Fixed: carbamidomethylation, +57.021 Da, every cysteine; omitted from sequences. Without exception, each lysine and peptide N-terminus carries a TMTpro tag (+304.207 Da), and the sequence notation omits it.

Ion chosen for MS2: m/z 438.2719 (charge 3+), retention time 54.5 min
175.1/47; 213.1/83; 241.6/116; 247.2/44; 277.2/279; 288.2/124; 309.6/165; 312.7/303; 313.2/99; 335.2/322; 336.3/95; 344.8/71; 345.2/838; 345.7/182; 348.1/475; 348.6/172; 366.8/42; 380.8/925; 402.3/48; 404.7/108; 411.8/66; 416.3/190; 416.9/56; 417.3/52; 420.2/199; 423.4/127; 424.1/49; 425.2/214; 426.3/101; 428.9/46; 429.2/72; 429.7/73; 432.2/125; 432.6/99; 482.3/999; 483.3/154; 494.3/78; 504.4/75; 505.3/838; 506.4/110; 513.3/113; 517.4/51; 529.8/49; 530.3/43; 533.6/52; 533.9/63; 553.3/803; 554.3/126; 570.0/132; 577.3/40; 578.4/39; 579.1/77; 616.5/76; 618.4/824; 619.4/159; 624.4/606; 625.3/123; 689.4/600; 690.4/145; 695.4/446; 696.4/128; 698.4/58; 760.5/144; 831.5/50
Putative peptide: TVIAAAGHIR (confidence 99%)
Molecular formula: C52[13C]7H102N16[15N]2O15
Monoisotopic mass: 1311.7948 Da
Intensity explained: 72%
Backbone bonds with an ion: 8 of 9
Order not shown by the fragments: T1-V2
Matched peaks: y1 (175.1), y3 2+ (213.1), y4 2+ (241.6), y5 2+ (277.2), y2 (288.2), y6 2+ (312.7), y7 2+ (348.1), b5 2+ (380.8), y8 2+ (404.7), b6 2+ (416.3), y3 (425.2), p-H2O 3+ (432.2), y4 (482.3), y4 isotope (483.3), b2 (505.3), b2 isotope (506.4), b8 2+ (513.3), y5 (553.3), y5 isotope (554.3), b9 2+ (570.0), b3 (618.4), b3 isotope (619.4), y6 (624.4), y6 isotope (625.3), b4 (689.4), b4 isotope (690.4), y7 (695.4), y7 isotope (696.4), b5 (760.5), b6 (831.5)

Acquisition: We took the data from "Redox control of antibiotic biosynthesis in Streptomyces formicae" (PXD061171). Organism(s): Streptomyces formicae. Sample details: material: whole-cell biomass; medium: SFM agar; time: 5 days growth. The digestion used trypsin. Instrument used: Orbitrap Eclipse. Fragmentation used: CID. Low-resolution MS/MS; allow 0.5 m/z on fragment masses.